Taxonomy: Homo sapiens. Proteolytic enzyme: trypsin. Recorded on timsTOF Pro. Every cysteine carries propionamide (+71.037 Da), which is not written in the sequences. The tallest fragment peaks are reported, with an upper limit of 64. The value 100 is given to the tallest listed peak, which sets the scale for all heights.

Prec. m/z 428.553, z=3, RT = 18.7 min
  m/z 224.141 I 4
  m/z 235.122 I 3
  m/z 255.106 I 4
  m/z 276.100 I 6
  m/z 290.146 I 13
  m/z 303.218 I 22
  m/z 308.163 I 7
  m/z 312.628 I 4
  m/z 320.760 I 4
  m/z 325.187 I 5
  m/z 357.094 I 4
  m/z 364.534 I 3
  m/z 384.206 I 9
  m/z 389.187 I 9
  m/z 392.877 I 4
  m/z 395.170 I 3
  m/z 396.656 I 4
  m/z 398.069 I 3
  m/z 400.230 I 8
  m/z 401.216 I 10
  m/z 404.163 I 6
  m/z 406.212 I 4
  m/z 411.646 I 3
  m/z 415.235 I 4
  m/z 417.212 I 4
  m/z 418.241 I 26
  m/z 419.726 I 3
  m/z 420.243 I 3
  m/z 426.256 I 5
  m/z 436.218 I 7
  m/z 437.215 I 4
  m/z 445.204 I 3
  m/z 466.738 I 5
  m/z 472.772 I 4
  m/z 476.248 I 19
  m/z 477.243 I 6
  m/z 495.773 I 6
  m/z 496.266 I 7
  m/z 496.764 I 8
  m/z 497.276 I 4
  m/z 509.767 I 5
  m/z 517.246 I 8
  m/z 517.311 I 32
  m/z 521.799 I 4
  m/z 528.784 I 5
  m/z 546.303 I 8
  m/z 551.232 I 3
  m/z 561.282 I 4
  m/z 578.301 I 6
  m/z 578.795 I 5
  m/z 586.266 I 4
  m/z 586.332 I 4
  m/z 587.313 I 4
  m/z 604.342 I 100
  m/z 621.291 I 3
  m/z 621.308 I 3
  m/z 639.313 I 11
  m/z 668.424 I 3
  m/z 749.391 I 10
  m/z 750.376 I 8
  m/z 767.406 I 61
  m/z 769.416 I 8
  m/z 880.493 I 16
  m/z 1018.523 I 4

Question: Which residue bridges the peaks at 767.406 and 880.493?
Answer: The step is 113.087; leucine or isoleucine (L/I) has residue mass 113.084 and matches it.

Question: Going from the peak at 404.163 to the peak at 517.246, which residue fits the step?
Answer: The peaks are 113.083 apart, matching leucine or isoleucine (L/I) with residue mass 113.084.

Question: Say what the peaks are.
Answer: 276.100: b3, 303.218: y2, 384.206: y6²⁺, 389.187: internal-M[Oxidation]QL, 400.230: y3-H2O, 401.216: y3-NH3, 404.163: b4, 418.241: y3, 495.773: y8-H2O²⁺, 496.266: y8-NH3²⁺, 496.764: y8-NH3²⁺ isotope, 517.246: b5, 517.311: y4, 578.301: y9²⁺, 586.332: y5-H2O, 587.313: y5-NH3, 604.342: y5, 749.391: y6-H2O, 750.376: y6-NH3, 767.406: y6, 880.493: y7

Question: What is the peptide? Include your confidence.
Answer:
  GAM[Oxidation]QLYSVDRK, probability 0.99

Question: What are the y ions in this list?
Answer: y2, y3, y4, y5, y6, y7 and y9.

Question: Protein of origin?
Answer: Clathrin heavy chain 2 (CLTCL1, P53675), residues 179 to 189 (shared; other genes: 1).

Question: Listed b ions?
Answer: b3, b4 and b5.